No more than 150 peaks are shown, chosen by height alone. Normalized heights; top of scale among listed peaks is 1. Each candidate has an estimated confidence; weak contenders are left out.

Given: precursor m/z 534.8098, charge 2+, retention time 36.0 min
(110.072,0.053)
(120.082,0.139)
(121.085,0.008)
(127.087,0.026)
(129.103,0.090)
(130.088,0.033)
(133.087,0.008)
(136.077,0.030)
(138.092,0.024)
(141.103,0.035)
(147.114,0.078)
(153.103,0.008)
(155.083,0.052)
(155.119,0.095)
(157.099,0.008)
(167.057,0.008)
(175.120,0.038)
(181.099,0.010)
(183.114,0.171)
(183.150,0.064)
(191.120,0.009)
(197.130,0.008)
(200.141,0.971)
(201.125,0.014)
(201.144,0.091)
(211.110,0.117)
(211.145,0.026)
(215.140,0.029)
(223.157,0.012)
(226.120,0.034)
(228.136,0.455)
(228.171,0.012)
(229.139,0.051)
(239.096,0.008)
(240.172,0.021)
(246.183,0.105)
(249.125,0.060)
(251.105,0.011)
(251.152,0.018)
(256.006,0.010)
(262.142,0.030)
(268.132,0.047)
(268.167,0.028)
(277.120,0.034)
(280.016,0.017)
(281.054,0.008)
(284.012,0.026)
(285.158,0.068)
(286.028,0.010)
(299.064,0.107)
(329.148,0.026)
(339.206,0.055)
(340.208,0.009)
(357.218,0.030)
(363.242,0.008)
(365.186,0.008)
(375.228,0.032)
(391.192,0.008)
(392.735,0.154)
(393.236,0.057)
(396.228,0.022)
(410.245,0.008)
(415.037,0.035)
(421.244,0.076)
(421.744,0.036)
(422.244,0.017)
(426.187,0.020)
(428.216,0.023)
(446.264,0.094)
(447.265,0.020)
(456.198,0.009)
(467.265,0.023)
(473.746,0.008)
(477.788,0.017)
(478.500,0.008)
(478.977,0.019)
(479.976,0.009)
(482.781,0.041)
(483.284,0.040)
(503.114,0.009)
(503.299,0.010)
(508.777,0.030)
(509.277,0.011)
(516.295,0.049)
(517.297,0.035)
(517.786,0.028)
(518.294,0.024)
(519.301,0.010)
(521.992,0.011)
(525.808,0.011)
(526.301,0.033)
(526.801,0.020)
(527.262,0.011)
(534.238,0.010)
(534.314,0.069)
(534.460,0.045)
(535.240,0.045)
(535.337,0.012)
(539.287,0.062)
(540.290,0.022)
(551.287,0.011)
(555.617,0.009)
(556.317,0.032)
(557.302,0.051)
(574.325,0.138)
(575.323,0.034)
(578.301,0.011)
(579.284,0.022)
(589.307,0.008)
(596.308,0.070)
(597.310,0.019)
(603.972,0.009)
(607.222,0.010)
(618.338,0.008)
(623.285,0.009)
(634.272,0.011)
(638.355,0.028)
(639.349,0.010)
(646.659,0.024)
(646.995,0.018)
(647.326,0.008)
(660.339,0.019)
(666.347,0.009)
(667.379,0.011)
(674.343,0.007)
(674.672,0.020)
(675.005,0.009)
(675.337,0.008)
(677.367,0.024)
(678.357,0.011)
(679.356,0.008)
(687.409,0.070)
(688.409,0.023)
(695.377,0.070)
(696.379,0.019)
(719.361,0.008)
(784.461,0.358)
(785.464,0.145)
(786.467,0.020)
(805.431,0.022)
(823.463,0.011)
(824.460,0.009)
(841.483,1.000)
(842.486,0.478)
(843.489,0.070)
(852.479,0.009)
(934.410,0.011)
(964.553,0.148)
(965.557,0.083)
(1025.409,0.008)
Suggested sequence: NLGPIQAEVK
Est. probability: 0.99
Chemical formula: C47H81N13O15
Theoretical neutral mass: 1067.5975 Da
Matched intensity: 70%
Bonds covered: 9 of 9
From protein: BTB/POZ domain-containing protein KCTD3 (KCTD3, Q9Y597)
Protein positions: 689-698
Species: Homo sapiens
Measured neutral mass: 1067.605 Da
Stretches of unproven order: none
Fragment assignments: 147.114 = y(1), 246.183 = y(2), 375.228 = y(3), 446.264 = y(4), 574.325 = y(5), 687.409 = y(6), 784.461 = y(7), 392.735 = y(7) 2+, 841.483 = y(8), 421.244 = y(8) 2+, 477.788 = y(9) 2+, 228.136 = b(2), 285.158 = b(3), 129.103 = y(1)-H2O, 130.088 = y(1)-NH3, 228.171 = y(2)-H2O, 357.218 = y(3)-H2O, 556.317 = y(5)-H2O, 557.302 = y(5)-NH3, 211.110 = b(2)-NH3, 268.132 = b(3)-NH3, 365.186 = b(4)-NH3, 677.367 = b(7)-NH3, 805.431 = b(8)-H2O, 200.141 = a(2), 525.808 = parent-H2O 2+, 526.301 = parent-NH3 2+, 127.087 = internal-GP-CO, 155.083 = internal-GP, 183.150 = internal-PI-CO, 211.145 = internal-PI, 268.167 = internal-LGP, 329.148 = internal-QAE, 339.206 = internal-PIQ, 396.228 = internal-GPIQ, 410.245 = internal-PIQA, 428.216 = internal-QAEV, 539.287 = internal-PIQAE, 638.355 = internal-PIQAEV, 201.144 = a(2) iso1, 229.139 = b(2) iso1, 340.208 = internal-PIQ iso1, 393.236 = y(7) 2+ iso1, 421.744 = y(8) 2+ iso1, 422.244 = y(8) 2+ iso2, 447.265 = y(4) iso1, 526.801 = parent-NH3 2+ iso1, 540.290 = internal-PIQAE iso1, 575.323 = y(5) iso1, 688.409 = y(6) iso1, 785.464 = y(7) iso1, 786.467 = y(7) iso2, 842.486 = y(8) iso1, 843.489 = y(8) iso2

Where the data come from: Material from Homo sapiens was analysed. The fragmentation method was HCD.